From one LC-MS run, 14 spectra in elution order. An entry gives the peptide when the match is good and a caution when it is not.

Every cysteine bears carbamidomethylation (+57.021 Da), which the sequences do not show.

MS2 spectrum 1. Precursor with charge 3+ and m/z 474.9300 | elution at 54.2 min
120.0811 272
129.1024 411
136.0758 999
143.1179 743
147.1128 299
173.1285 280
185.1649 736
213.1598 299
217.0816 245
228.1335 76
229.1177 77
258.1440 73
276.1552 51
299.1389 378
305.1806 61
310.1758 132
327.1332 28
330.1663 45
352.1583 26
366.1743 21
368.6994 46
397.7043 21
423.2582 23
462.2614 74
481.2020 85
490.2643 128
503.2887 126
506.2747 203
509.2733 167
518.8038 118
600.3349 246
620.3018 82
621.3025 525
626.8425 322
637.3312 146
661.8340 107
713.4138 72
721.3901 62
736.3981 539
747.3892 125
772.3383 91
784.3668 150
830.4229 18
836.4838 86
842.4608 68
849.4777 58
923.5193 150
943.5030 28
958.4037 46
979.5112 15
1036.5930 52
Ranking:
#1 AVSELSGKEVLYK | confident, 99%
Assignments:
147.1128	y1 +K
310.1758	y2 +Y
423.2582	y3 +L
836.4838	y7
923.5193	y8 +S
462.2614	y8²⁺
1036.5930	y9 +L
518.8038	y9²⁺
626.8425	y11²⁺ +SE
258.1440	b3 +AVS
129.1024	y1-H2O
143.1179	a2
330.1663	internal-SEL
136.0758	imm(Y)
Likely also present: VEDVHELPGGIEK (3+), giving b2 229.1177, y2 276.1552, y6 600.3349, y7 713.4138, y8 842.4608, y9 979.5112

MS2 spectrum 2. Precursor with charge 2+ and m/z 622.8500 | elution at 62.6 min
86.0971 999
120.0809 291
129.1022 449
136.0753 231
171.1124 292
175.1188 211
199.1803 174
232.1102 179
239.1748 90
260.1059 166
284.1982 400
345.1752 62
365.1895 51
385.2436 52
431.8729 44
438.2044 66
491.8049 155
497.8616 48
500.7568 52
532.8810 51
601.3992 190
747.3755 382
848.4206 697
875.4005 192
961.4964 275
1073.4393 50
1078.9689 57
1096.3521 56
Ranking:
#1 VAIITGSSNGIGR | fairly confident, 90%
Assignments:
175.1188	y1 +R
747.3755	y8
848.4206	y9 +T
961.4964	y10 +I
171.1124	b2 +VA
284.1982	b3 +I
365.1895	y8-H2O²⁺
385.2436	internal-IITG
86.0971	imm(L/I)

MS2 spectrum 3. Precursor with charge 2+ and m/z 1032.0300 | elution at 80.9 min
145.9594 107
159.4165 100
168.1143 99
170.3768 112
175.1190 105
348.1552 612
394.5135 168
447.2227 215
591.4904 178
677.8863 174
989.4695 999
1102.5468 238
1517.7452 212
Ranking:
#1 FEAVVVTNTIPQDENMKK | fairly confident, 90%
Assignments:
989.4695	y8
1102.5468	y9 +I
1517.7452	y13
348.1552	b3 +FEA
447.2227	b4 +V

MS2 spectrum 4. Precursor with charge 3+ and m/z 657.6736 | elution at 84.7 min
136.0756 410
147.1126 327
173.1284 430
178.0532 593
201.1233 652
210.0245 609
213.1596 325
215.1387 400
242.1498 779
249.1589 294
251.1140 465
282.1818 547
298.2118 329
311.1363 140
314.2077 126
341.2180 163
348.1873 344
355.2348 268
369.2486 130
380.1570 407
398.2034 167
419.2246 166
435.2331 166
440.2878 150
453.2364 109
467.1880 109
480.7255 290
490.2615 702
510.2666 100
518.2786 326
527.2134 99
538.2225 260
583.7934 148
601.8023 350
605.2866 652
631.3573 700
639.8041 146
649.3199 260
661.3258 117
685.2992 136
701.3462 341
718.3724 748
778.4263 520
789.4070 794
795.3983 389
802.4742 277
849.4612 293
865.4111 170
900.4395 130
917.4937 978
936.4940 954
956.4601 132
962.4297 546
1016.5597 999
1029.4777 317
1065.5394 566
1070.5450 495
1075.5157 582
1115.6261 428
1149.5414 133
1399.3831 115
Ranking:
#1 QAQKINELQEALDAANSK | fairly confident, 90%
Assignments:
147.1126	y1 +K
348.1873	y3 +NS
419.2246	y4 +A
490.2615	y5 +A
605.2866	y6 +D
718.3724	y7 +L
789.4070	y8 +A
701.3462	y7-NH3
900.4395	y9-H2O
1029.4777	y10-NH3
311.1363	b3-NH3
795.3983	b7-NH3
398.2034	b7-NH3²⁺
518.2786	b9-H2O²⁺

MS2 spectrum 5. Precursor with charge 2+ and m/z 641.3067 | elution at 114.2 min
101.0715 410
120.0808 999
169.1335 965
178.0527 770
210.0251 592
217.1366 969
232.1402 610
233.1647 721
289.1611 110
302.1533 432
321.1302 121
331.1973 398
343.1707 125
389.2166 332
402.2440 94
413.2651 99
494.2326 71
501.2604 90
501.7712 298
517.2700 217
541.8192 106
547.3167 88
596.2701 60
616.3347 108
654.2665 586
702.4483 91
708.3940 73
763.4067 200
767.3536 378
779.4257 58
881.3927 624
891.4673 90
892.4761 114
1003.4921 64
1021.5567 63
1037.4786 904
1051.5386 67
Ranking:
#1 LMGVNLCFDGR | confident, 99%
Assignments:
232.1402	y2 +GR
494.2326	y4 +FD
654.2665	y5 +C
767.3536	y6 +L
881.3927	y7 +N
1037.4786	y9 +GV
302.1533	b3 +LMG
217.1366	a2
120.0808	imm(F)

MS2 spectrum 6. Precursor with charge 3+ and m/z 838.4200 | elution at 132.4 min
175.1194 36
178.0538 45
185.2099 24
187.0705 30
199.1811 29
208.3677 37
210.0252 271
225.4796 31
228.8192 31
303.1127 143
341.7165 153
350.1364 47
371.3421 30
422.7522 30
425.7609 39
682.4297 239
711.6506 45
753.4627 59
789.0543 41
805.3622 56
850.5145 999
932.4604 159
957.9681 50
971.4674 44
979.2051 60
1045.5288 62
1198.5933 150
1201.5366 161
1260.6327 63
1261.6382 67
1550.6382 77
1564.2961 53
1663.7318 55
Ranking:
#1 SFNRYFEEQYGELPAPSLPLR | fairly confident, 90%
Assignments:
175.1194	y1 +R
682.4297	y6
341.7165	y6²⁺
753.4627	y7 +A
850.5145	y8 +P
425.7609	y8²⁺
1201.5366	b9
1663.7318	b13
187.0705	internal-GE
350.1364	internal-YGE

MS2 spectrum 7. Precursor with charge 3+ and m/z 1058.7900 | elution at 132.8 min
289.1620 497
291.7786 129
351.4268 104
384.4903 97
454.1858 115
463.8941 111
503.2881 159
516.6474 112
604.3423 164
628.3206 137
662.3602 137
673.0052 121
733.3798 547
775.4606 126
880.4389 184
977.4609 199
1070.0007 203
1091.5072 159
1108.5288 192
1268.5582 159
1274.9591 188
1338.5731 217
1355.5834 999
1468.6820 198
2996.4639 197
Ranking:
#1 LENGNYGLDCEDYYISCNNFETTINR | fairly confident, 90%
Assignments:
289.1620	y2 +NR
503.2881	y4 +TI
604.3423	y5 +T
733.3798	y6 +E
880.4389	y7 +F
1108.5288	y9 +NN
1268.5582	y10 +C
1355.5834	y11 +S
1468.6820	y12 +I
977.4609	y8-NH3
1091.5072	y9-NH3
1338.5731	y11-NH3

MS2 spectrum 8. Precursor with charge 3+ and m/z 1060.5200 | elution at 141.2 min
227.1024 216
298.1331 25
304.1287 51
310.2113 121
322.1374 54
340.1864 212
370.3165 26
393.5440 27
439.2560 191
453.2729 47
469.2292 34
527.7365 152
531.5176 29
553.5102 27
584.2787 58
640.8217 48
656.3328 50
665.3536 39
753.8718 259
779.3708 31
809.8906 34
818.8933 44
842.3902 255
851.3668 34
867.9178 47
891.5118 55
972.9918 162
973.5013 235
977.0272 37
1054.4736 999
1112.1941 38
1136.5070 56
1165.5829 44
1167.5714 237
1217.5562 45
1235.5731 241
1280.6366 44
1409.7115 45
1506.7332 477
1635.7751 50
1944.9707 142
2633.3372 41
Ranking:
#1 YASICQQNGLVPIVEPEILPDGEHCLAR selected as M+1 | fairly confident, 90%
Assignments:
656.3328	y5
842.3902	y7 +GE
1054.4736	y9 +PD
527.7365	y9²⁺
1167.5714	y10 +L
584.2787	y10²⁺
1280.6366	y11 +I
640.8217	y11²⁺
1506.7332	y13 +PE
753.8718	y13²⁺
1635.7751	y14 +E
867.9178	y15²⁺ +V
1944.9707	y17 +PI
972.9918	y17²⁺
322.1374	b3 +YAS
851.3668	b7
809.8906	y14-NH3²⁺
304.1287	b3-H2O
1217.5562	b11-NH3
227.1024	internal-EP
310.2113	internal-LVP
340.1864	internal-PEI
439.2560	internal-PIVE
469.2292	internal-EPEI
973.5013	y17²⁺ isotope

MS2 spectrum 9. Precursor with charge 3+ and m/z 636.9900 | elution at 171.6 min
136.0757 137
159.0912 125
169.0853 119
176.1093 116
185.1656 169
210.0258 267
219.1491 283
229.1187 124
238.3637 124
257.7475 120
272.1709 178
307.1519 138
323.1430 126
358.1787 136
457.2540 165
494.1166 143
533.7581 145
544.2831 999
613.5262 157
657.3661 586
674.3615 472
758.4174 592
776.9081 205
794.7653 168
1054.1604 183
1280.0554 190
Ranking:
#1 VFDLQAMFAQTISNAPR | fairly confident, 90%
Assignments:
272.1709	y2 +PR
457.2540	y4 +NA
544.2831	y5 +S
657.3661	y6 +I
758.4174	y7 +T
674.3615	b6
219.1491	a2
229.1187	internal-DL

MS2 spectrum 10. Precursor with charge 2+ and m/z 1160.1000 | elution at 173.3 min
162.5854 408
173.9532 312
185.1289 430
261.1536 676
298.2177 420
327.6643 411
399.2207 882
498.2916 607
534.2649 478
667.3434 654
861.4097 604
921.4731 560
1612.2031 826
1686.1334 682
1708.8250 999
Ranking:
#1 ALVDVLGQVNTSGVDGSWLFNK | tentative, 60%
#2 something else | tentative, 40%
Assignments:
261.1536	y2 +NK
1708.8250	y16
185.1289	b2 +AL
399.2207	b4 +VD
498.2916	b5 +V

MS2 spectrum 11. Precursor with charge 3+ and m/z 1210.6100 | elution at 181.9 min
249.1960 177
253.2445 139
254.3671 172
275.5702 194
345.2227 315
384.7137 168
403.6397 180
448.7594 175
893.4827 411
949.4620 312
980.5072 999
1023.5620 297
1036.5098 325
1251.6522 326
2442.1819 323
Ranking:
#1 HIGDLGNIESPASGDTLISVSDSLASLSGQYSIIGR | tentative, 60%
#2 something else | tentative, 40%
Assignments:
345.2227	y3 +IGR
893.4827	y8
980.5072	y9 +S
1251.6522	y12 +ASL
949.4620	b9
1036.5098	b10 +S

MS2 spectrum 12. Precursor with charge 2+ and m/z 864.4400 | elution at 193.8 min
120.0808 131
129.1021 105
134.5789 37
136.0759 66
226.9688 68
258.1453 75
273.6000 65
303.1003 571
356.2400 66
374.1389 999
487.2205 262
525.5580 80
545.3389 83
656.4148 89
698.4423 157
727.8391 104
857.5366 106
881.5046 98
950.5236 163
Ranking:
#1 (ac)-MEALYQSTNFLLQK | fairly confident, 90%
Assignments:
950.5236	y8
303.1003	b2 +(ac)-ME
374.1389	b3 +A
487.2205	b4 +L
129.1021	y1-H2O
258.1453	y2-NH3
120.0808	imm(F)
136.0759	imm(Y)

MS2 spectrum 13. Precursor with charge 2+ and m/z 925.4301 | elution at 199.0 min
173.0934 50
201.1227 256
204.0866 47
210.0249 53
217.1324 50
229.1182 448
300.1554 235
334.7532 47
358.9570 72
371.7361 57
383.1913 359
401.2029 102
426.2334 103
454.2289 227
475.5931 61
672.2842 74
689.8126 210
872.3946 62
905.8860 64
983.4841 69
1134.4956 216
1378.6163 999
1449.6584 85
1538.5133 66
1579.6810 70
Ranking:
#1 DLATAPFFDSLCSMFK | fairly confident, 90%
Assignments:
672.2842	y5
872.3946	y7 +SL
1134.4956	y9 +FD
1378.6163	y11 +PF
689.8126	y11²⁺
1449.6584	y12 +A
229.1182	b2 +DL
300.1554	b3 +A
401.2029	b4 +T
383.1913	b4-H2O
454.2289	b5-H2O
201.1227	a2
173.0934	internal-AT

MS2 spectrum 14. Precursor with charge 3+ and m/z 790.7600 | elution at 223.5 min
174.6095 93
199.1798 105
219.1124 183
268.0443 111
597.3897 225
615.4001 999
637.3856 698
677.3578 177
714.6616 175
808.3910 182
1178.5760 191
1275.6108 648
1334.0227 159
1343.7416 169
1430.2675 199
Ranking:
#1 AFLPVPLLLMPPCIMPYLER | fairly confident, 90%
Assignments:
677.3578	y5
808.3910	y6 +M
1178.5760	y9 +PCI
1275.6108	y10 +P
219.1124	b2 +AF

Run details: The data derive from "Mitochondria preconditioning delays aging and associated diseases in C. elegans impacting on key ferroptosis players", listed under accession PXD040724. The specimen is from Caenorhabditis elegans. Recorded for this sample: material: whole worms; extract: tryptic digest of worm lysate. The sample was digested using trypsin. MS/MS acquired on Q Exactive.